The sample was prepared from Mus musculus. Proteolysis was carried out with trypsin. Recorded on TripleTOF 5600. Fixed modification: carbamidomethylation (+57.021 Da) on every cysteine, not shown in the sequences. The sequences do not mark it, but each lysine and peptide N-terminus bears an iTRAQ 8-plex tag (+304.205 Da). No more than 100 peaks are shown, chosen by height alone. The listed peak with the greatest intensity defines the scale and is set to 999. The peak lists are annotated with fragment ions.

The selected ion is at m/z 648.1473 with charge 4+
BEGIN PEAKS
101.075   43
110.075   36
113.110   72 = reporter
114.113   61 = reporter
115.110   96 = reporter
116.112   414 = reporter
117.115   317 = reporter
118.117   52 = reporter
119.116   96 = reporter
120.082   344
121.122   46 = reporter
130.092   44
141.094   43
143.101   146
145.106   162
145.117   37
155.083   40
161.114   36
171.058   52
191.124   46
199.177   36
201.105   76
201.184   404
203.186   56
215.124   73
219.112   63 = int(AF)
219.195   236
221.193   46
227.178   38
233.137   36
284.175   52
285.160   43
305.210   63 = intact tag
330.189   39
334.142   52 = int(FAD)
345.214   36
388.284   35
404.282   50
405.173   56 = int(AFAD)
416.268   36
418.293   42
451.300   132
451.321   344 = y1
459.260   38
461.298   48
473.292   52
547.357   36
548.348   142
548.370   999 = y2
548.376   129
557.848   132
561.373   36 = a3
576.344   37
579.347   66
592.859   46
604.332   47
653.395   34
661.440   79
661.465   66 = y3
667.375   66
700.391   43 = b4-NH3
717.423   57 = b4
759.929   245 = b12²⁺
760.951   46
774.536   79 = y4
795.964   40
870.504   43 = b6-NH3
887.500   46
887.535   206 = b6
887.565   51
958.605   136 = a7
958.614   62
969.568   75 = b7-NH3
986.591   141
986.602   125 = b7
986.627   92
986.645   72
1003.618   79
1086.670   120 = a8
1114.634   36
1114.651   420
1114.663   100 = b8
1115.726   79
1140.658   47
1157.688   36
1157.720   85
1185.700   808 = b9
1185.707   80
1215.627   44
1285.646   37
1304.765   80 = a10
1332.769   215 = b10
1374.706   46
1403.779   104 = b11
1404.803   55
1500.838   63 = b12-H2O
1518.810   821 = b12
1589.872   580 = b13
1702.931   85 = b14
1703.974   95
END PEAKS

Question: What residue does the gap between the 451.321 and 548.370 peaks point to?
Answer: The separation is 97.049, consistent with proline (P) at residue mass 97.053.

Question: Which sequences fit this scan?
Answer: GRAQLGVQAFADALLIIPK, 99%